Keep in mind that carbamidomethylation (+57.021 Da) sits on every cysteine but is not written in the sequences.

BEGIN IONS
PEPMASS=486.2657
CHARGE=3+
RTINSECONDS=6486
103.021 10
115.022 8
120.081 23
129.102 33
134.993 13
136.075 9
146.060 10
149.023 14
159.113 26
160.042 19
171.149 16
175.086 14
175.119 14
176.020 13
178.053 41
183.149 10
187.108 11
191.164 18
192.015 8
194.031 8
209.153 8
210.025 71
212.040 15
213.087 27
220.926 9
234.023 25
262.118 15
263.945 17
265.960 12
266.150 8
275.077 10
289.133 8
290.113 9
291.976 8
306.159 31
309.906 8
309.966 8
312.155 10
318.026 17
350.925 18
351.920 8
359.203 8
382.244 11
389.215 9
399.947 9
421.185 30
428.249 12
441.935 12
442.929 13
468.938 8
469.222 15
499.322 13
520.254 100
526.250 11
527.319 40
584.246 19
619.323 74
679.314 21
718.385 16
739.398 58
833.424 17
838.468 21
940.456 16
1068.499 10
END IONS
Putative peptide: KIADVPDVVVDRM
Reliability: 99%
Runners-up: none close
PTMs: none
Elemental formula: C63H109N17O20S
Error: -0.2 ppm
Intensity explained: 36%
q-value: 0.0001
Protein match: Isoform A of Calcium-transporting ATPase sarcoplasmic/endoplasmic reticulum type (SERCA, P22700-2)
Neutral mass: 1455.775 Da
Order taken from the database: K1-D4, R12-M13
Peaks accounted for: y2 at 306.16; y3 at 421.19; y4 at 520.25; y5 at 619.32; y6 at 718.39; y7 at 833.42; b4 at 428.25; b5 at 527.32; b7 at 739.40; b8 at 838.47; y2-NH3 at 289.13; a5 at 499.32; int. DVP at 312.16

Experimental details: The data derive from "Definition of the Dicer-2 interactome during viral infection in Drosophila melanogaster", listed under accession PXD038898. The material is from Drosophila melanogaster. Conditions of this sample: material: whole adult flies; extract: anti-GFP immunoprecipitate. Digestion was done with trypsin. The data come from Q Exactive.